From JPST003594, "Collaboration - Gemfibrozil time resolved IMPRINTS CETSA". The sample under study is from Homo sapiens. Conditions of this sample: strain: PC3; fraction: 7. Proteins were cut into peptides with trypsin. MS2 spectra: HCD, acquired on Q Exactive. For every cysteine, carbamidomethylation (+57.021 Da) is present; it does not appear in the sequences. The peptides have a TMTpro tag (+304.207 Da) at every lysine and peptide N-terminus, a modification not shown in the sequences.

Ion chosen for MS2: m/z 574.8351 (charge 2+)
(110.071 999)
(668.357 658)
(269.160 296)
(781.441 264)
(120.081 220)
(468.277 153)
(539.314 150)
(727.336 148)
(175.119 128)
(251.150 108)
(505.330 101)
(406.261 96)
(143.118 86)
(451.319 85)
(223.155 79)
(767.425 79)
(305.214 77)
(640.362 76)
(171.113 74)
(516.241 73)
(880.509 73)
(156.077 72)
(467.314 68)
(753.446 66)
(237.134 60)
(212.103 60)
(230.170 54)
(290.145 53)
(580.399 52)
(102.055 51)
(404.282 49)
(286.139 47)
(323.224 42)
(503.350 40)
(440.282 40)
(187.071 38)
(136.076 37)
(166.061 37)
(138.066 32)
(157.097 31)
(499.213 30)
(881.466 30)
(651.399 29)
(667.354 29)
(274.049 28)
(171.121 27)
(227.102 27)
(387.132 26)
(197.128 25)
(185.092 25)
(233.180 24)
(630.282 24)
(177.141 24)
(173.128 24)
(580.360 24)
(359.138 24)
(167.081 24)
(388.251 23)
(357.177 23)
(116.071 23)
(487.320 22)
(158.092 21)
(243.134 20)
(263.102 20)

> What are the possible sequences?
1) YAEIVHL (strong, 85%)
2) none of these (very weak, 15%)

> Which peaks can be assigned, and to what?
102.055 → immonium E
110.071 → immonium H
136.076 → immonium Y
237.134 → int(VH)
243.134 → int(EI)
251.150 → y(2)-H2O
269.160 → y(2)
305.214 → cleaved tag
440.282 → a(1)
468.277 → b(1)
539.314 → b(2)
640.362 → a(3)
668.357 → b(3)
753.446 → a(4)
781.441 → b(4)
880.509 → b(5)

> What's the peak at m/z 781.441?
For m/z 781.441, the assignment is b(4): the first 4 residues (YAEI), charge 1+.

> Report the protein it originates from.
V-type proton ATPase subunit B, brain isoform (ATP6V1B2, P21281), residues 68 to 74.

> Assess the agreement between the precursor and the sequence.
Against the calculated m/z of 574.8354, the error is -0.5 ppm.